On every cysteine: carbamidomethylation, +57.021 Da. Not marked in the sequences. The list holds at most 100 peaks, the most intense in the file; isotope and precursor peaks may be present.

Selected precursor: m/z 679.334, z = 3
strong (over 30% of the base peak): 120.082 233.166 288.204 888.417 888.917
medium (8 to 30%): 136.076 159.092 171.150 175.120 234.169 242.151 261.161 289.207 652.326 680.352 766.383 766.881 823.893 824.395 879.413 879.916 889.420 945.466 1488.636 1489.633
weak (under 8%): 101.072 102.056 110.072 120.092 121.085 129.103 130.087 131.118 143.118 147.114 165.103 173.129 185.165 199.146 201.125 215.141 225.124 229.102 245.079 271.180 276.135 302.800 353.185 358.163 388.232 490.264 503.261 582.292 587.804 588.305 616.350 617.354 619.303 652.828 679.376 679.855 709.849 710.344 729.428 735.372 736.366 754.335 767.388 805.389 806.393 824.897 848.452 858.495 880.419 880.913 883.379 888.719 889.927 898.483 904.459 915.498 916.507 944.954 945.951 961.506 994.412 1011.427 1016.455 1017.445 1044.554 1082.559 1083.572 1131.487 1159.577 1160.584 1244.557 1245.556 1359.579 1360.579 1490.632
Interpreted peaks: y(1) +R = 175.120 | y(2) +I = 288.204 | y(4) +SD = 490.264 | y(5) +E = 619.303 | y(6) +W = 805.389 | y(7) +V = 904.459 | y(9)++ +NR = 587.804 | y(10)++ +E = 652.326 | y(12)++ +LD = 766.383 | y(13)++ +D = 823.893 | y(14)++ +E = 888.417 | y(15)++ +I = 944.954 | b(2) +FI = 261.161 | y(2)-NH3 = 271.180 | y(14)-H2O++ = 879.413 | a(2) = 233.166 | int ED = 245.079 | int IED = 358.163 | imm. E = 102.056 | imm. F = 120.082 | imm. W = 159.092 | imm. F 13C = 121.085 | a(2) 13C = 234.169 | y(2) 13C = 289.207 | y(9)++ 13C = 588.305 | y(10)++ 13C = 652.828 | y(12)++ 13C = 766.881 | y(12)++ 13C2 = 767.388 | y(6) 13C = 806.393 | y(13)++ 13C = 824.395 | y(13)++ 13C2 = 824.897 | y(14)-H2O++ 13C = 879.916 | y(14)-H2O++ 13C2 = 880.419 | y(14)-H2O++ 13C3 = 880.913 | y(14)++ 13C = 888.917 | y(14)++ 13C2 = 889.420 | y(14)++ 13C3 = 889.927
Putative IDs:
#1 FIEDLDENRVWESDIR	0.99
PTMs: none
Explained intensity: 69%
Bonds covered: 12 of 15
Precursor neutral mass: 2034.980 Da

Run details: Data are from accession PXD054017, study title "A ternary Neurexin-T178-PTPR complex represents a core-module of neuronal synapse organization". The study covers Mus musculus and Rattus norvegicus. Proteolytic enzyme: trypsin. Method used for fragmentation: HCD.